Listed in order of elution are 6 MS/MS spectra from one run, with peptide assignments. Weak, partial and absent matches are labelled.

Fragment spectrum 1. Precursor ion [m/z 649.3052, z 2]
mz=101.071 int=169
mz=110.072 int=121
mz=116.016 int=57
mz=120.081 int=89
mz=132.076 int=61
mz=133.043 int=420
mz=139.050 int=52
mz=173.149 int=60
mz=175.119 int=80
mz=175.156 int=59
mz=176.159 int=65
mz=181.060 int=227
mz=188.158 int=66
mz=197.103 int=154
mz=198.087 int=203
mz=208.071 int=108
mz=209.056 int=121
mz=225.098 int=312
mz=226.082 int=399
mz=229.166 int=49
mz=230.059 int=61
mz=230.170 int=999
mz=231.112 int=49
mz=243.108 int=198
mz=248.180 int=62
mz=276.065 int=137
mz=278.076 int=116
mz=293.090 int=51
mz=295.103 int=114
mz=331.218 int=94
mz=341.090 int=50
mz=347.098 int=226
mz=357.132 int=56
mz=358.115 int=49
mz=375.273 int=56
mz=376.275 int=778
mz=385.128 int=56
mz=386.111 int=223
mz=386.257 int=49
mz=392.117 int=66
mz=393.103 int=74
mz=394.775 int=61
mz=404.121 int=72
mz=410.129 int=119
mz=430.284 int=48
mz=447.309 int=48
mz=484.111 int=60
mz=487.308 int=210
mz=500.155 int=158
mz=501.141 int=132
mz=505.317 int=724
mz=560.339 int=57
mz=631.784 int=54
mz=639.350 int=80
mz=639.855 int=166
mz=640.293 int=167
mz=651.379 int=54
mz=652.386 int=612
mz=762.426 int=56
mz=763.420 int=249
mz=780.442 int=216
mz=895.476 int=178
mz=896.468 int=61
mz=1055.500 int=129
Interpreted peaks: {"a1": 101.071, "Imm-F": 120.081, "Imm-C(cam)": 133.043, "b2-18": 225.098, "b2-17": 226.082, "tag ion": 230.170, "b2": 243.108, "int C(cam)D": 276.065, "y1": 376.275, "b3-18": 385.128, "b3-17": 386.111, "int C(cam)DQ": 404.121, "y2-18": 487.308, "b4-18": 500.155, "b4-17": 501.141, "y2": 505.317, "precursor-18^2": 640.293, "y3": 652.386, "y4-18": 762.426, "y4-17": 763.420, "y4": 780.442, "y5": 895.476, "y6": 1055.500}
Candidate sequences:
1. QNC(cam)DQFEK(tmt) (confidence 0.99)
Formula: C51[13C]4H85N14[15N]O19S; Bond coverage: 6 of 7; Organism: Bos taurus

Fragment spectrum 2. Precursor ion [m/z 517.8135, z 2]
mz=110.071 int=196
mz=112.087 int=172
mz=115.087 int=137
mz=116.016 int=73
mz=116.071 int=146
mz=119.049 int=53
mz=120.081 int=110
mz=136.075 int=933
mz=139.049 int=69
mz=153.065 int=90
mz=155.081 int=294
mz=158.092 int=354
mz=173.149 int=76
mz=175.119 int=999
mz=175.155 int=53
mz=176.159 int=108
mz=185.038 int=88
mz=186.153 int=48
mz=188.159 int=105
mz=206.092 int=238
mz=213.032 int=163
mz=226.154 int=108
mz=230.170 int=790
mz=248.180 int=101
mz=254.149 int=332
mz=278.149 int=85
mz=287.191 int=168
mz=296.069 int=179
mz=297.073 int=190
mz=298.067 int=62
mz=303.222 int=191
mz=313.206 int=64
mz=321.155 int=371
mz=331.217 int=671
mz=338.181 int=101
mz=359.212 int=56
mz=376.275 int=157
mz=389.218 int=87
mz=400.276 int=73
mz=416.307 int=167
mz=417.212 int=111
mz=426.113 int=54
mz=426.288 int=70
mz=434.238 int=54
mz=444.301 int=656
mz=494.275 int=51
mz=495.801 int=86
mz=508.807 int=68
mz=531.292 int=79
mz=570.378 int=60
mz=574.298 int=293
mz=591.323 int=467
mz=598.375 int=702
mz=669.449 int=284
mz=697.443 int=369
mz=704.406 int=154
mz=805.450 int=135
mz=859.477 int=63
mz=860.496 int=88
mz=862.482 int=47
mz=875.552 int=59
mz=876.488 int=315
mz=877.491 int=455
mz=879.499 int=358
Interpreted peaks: {"Imm-R-17": 112.087, "Imm-Y": 136.075, "int PG": 155.081, "y1-17": 158.092, "y1": 175.119, "tag ion": 230.170, "int PGV": 254.149, "a1": 303.222, "y2-17": 321.155, "b1": 331.217, "y2": 338.181, "a2": 416.307, "int PGVY": 417.212, "b2-18": 426.288, "b2": 444.301, "y4": 494.275, "precursor-18^2": 508.807, "a4": 570.378, "y5-17": 574.298, "y5": 591.323, "b4": 598.375, "a5": 669.449, "b5": 697.443, "y6": 704.406}
Candidate sequences:
1. (tmt)-TIPGVYR (confidence 0.99)
Formula: C45[13C]4H80N11[15N]O12; Bond coverage: 6 of 6

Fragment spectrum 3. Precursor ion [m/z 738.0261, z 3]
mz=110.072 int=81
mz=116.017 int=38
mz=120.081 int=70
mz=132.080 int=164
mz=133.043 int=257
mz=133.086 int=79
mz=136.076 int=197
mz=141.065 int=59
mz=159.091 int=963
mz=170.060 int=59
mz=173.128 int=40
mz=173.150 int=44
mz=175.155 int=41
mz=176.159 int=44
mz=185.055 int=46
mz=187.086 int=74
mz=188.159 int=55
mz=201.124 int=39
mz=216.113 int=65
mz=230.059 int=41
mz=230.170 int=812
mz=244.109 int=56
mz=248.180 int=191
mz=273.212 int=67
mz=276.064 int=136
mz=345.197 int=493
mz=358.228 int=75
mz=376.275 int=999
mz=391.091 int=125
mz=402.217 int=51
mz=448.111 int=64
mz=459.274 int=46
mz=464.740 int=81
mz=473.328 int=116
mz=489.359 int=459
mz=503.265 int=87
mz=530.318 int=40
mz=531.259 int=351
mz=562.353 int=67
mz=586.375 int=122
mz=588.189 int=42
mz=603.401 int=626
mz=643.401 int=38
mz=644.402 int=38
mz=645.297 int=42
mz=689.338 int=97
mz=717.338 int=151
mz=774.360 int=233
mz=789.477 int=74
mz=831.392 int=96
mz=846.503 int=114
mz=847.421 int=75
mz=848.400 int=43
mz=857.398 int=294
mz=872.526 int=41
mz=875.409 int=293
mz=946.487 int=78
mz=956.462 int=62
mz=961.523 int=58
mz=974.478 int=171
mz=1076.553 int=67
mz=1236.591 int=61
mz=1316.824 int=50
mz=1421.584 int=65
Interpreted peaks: {"Imm-C(cam)": 133.043, "Imm-W": 159.091, "int TV-28": 173.128, "int TV": 201.124, "int WG-28": 216.113, "tag ion": 230.170, "int WG": 244.109, "int C(cam)D": 276.064, "b1": 345.197, "y1": 376.275, "int C(cam)DD": 391.091, "b2": 402.217, "int C(cam)DDG": 448.111, "y2": 489.359, "a3": 503.265, "b3": 531.259, "y3-17": 586.375, "y3": 603.401, "b4": 717.338, "b5": 774.360, "y4": 789.477, "y12-18^2": 831.392, "y5": 846.503, "b6-18": 857.398, "b6": 875.409, "a7": 946.487, "b7-18": 956.462, "y6": 961.523, "b7": 974.478, "y7": 1076.553, "y8": 1236.591, "b11": 1421.584}
Candidate sequences:
1. (tmt)-N(deam)GEWGTVC(cam)DDGWNLK(tmt) as its M+2 isotope (confidence 0.90)
Formula: C91[13C]8H146N22[15N]2O31S; Bond coverage: 14 of 14; Organism: Bos taurus

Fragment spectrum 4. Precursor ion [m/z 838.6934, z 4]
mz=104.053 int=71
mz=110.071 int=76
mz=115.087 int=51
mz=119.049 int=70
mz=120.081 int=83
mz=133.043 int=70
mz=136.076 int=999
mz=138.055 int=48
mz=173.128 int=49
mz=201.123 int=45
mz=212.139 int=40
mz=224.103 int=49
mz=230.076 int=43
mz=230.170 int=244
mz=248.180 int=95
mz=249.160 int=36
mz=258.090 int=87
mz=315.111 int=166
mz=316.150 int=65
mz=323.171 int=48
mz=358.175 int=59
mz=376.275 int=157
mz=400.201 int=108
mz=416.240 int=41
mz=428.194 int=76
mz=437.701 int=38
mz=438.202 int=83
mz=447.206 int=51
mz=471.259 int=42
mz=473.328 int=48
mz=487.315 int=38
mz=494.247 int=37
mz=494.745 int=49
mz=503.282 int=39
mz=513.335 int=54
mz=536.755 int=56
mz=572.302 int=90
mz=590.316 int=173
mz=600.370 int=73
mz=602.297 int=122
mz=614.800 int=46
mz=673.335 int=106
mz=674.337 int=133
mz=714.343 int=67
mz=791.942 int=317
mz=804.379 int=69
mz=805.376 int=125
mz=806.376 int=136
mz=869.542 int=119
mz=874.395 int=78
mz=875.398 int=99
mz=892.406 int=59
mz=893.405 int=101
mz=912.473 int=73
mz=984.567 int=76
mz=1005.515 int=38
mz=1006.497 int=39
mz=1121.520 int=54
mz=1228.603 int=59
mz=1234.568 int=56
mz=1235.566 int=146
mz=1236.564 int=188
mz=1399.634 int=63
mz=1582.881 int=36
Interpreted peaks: {"Imm-H": 110.071, "Imm-C(cam)": 133.043, "Imm-Y": 136.076, "tag ion": 230.170, "int PC(cam)G": 315.111, "int PPQ": 323.171, "int PPY": 358.175, "y1": 376.275, "int GLPC(cam)": 428.194, "int LPPY": 471.259, "b2": 503.282, "y2": 513.335, "b3-18": 572.302, "b3": 590.316, "y3": 600.370, "int PPYIQN(deam)": 714.343, "y12^2": 791.942, "y6": 869.542, "b6": 912.473, "y7": 984.567, "b9": 1228.603, "y12": 1582.881}
Candidate sequences:
1. (tmt)-WSSPPQC(cam)VGLPC(cam)GLPPYIQN(deam)GVISHK(tmt) as its M+1 isotope (confidence 0.90)
Formula: C146[13C]8H238N36[15N]2O41S2; Bond coverage: 10 of 25; Organism: Bos taurus

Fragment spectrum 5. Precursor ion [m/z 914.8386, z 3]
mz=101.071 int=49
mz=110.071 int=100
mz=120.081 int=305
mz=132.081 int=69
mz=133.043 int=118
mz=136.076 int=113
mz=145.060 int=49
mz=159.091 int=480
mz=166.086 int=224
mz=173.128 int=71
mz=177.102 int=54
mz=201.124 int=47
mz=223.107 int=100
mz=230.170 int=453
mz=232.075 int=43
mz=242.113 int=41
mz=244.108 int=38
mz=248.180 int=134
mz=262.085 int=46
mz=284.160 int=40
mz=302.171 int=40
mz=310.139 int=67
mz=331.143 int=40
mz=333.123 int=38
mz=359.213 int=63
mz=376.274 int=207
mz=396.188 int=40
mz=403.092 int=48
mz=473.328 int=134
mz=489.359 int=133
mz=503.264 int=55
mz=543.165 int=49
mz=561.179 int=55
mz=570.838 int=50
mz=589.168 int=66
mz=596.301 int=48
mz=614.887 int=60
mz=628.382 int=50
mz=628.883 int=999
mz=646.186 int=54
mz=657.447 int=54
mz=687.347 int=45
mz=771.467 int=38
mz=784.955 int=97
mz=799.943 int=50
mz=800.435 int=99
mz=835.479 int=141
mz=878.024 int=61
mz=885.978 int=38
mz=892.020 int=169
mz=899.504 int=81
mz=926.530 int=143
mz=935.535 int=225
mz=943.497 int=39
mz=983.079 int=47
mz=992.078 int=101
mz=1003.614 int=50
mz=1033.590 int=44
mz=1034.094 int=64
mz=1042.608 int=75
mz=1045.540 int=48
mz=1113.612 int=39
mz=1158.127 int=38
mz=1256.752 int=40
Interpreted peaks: {"Imm-Y": 136.076, "Imm-W": 159.091, "tag ion": 230.170, "y1": 376.274, "y2": 489.359, "y4": 657.447, "y12^2": 800.435}
Candidate sequences:
1. (tmt)-ALEWVGGISSRGTTYYNPALK(tmt) as its M+1 isotope (confidence 0.40)

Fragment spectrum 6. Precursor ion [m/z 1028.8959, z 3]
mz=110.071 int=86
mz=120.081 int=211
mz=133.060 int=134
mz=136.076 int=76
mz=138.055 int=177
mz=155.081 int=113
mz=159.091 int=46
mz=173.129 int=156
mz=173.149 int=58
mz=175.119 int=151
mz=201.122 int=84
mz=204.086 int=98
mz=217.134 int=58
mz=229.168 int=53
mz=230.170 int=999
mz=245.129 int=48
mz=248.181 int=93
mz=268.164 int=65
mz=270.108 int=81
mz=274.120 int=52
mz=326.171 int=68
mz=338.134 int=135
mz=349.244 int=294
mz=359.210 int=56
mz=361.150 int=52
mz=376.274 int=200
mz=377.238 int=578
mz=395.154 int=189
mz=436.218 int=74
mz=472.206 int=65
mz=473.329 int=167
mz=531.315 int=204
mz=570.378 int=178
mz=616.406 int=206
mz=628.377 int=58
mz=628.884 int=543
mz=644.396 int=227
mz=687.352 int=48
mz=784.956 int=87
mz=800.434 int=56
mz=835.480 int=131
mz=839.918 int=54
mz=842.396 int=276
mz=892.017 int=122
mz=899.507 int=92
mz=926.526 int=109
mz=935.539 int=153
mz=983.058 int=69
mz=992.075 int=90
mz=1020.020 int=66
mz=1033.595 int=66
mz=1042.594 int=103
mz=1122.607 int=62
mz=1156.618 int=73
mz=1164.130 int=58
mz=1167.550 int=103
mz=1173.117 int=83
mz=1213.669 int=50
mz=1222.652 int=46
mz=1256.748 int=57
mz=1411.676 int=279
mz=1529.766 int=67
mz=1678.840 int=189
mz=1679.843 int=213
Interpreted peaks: {"Imm-F": 120.081, "y1": 175.119, "tag ion": 230.170, "b1": 359.210, "b8^2": 628.884, "b5": 687.352, "b11^2": 784.956, "b6": 800.434, "b12^2": 835.480, "b13^2": 892.017, "b7": 899.507, "b14-18^2": 926.526, "b14^2": 935.539, "b15-18^2": 983.058, "b15^2": 992.075, "b16-18^2": 1033.595, "b16^2": 1042.594, "b17^2": 1122.607, "b18-18^2": 1164.130, "b8": 1256.748}
Candidate sequences:
1. (tmt)-ESGPSLVK(tmt)PSQTLSLTC(cam)TASGFSLR as its M+3 isotope (confidence 0.99)
Formula: C128[13C]8H227N33[15N]2O43S; Bond coverage: 13 of 24; Organism: Bos taurus

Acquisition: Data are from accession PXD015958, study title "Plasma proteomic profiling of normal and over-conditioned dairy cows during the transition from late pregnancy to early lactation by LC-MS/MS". The sample is from Bos taurus. The study asks how the plasma proteome of dairy cows changes during the transition from late pregnancy to early lactation, and whether it differs between over-conditioned (high body condition score) and normal cows. Plasma from 5 cows per group at days -49, +7 and +21 relative to calving was measured by TMT 10plex quantitative proteomics, with a pooled internal standard in each plex. Sample details: strain: Holstein; material: blood plasma. enzyme=trypsin. The instrument in this experiment was Q Exactive Plus.